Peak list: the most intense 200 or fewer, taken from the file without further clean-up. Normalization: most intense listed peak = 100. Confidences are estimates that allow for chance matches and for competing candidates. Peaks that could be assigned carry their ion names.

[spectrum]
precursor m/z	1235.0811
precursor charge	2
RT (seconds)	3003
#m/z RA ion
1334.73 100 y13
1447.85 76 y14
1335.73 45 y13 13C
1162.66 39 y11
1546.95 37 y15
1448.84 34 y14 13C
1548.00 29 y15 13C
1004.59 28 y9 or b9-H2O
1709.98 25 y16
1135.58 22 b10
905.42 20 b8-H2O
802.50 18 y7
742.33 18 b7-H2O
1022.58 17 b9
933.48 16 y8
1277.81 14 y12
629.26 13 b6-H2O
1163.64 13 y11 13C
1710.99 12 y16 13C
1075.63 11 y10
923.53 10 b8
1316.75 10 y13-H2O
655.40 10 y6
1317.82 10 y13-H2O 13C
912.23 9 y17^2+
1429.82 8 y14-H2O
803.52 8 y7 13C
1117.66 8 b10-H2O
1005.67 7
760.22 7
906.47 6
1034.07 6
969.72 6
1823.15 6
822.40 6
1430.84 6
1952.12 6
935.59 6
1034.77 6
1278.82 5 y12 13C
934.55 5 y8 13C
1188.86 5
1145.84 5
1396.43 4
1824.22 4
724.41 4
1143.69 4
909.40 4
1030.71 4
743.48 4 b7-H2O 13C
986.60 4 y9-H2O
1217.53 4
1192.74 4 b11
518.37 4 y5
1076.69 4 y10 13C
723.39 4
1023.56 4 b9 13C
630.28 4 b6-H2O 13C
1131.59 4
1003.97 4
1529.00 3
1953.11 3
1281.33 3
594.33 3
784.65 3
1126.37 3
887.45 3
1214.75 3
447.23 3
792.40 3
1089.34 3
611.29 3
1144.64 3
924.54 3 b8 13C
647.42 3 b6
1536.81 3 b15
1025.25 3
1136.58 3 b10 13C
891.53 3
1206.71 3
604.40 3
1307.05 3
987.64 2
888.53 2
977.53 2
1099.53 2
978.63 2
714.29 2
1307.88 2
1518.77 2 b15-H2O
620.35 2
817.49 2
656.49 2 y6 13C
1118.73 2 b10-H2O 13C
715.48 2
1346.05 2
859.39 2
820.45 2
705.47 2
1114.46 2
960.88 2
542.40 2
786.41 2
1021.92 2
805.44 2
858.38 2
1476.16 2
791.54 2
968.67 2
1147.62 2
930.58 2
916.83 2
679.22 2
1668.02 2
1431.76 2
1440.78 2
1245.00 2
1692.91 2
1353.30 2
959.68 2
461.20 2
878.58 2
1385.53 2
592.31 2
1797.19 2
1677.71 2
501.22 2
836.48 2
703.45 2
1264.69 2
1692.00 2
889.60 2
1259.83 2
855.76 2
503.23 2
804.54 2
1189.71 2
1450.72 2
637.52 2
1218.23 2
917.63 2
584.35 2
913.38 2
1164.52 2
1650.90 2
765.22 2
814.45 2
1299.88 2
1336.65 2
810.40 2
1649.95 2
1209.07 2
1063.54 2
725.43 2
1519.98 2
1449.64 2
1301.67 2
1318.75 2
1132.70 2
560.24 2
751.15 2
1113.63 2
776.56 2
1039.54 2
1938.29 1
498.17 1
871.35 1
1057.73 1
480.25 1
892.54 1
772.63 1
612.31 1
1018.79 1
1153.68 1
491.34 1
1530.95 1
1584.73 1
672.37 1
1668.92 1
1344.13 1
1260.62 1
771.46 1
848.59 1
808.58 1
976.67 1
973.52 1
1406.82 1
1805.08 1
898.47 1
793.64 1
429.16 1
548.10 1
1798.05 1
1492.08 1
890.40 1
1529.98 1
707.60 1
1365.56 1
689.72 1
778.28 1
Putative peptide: SLSDEDLYVIGDSAAMFHNVTGK
Reliability: 99%
Modified residues: none
Elemental formula: C107H165N27O38S
Share of listed intensity explained: 66%
Bond coverage: 12 of 22
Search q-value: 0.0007
Order taken from the database: S1-D6, N19-K23

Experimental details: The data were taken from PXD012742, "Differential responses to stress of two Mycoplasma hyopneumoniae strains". The study covers Mesomycoplasma hyopneumoniae J and Mesomycoplasma hyopneumoniae 7448. Experimental condition: strain: 7448; treatment: control (no stress). Digested with trypsin. MS/MS on LTQ Orbitrap Elite, fragmentation by CID. Fragment tolerance: 0.5 m/z.